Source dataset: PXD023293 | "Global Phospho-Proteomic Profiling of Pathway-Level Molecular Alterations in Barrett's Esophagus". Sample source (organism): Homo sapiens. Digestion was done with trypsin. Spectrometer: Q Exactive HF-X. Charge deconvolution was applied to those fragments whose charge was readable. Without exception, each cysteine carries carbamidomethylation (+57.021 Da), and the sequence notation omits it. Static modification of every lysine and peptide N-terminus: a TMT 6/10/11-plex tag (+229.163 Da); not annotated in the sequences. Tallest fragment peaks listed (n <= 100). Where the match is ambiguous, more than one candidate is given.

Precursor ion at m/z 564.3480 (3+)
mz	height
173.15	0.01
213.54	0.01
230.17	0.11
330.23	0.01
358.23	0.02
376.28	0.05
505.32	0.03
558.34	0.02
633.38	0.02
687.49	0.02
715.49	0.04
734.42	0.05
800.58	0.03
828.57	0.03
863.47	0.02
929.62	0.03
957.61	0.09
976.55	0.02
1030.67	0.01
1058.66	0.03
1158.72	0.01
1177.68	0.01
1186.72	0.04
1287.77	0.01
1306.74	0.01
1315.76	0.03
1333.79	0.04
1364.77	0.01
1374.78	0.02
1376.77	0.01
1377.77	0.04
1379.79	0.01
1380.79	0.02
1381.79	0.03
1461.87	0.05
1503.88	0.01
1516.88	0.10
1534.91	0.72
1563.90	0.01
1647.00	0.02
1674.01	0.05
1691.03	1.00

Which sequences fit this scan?
QKLETQEK (99%)

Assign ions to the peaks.
* 376.28 = y1
* 505.32 = y2
* 633.38 = y3
* 734.42 = y4
* 863.47 = y5
* 976.55 = y6
* 358.23 = b1
* 715.49 = b2
* 828.57 = b3
* 957.61 = b4
* 1058.66 = b5
* 1186.72 = b6
* 1315.76 = b7
* 330.23 = a1
* 687.49 = a2
* 800.58 = a3
* 929.62 = a4
* 1030.67 = a5
* 1158.72 = a6
* 1287.77 = a7
* 558.34 = p-H2O³⁺
* 1691.03 = p
* 230.17 = intact tag

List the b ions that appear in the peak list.
b1, b2, b3, b4, b5, b6 and b7.

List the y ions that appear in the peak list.
y1, y2, y3, y4, y5 and y6.